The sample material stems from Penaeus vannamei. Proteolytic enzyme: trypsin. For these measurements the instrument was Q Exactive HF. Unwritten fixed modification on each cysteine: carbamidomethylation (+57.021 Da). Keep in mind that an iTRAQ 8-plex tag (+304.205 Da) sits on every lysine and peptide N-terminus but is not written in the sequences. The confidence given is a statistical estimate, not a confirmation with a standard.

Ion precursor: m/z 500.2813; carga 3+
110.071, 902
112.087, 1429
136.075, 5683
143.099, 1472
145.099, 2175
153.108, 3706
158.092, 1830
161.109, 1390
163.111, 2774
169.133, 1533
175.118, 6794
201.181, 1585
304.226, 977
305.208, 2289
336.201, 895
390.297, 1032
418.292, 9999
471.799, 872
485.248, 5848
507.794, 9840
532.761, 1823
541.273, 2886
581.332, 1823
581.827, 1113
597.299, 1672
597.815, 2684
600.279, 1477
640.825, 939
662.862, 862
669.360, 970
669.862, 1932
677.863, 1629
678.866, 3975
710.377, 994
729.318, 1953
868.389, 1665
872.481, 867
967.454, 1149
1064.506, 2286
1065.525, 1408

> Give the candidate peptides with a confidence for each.
LPVREDFYR (99%)

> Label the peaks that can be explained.
imm R-NH3 = 112.087, imm Y = 136.075, y1-NH3 = 158.092, y1 = 175.118, a1 = 390.297, b1 = 418.292, y3 = 485.248, b6^2 = 507.794, y8-NH3^2 = 532.761, y8^2 = 541.273, b7^2 = 581.332, internal PVRED = 597.299, y4 = 600.279, b8^2 = 662.862, y5 = 729.318, y6-NH3 = 868.389, y7-NH3 = 967.454, y8-NH3 = 1064.506

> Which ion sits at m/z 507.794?
The annotation at m/z 507.794 is b6^2, which stands for the first 6 residues (LPVRED), charge 2+.

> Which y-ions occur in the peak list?
y1, y3, y4, y5 and y8.

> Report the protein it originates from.
Fibrinogen-related protein 2 (FREP2, A0A1P8DAA8), residues 145 to 153 (shared; other genes: 1).

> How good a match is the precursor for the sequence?
Taking 500.2822 as the calculated m/z, the error equals -1.7 ppm.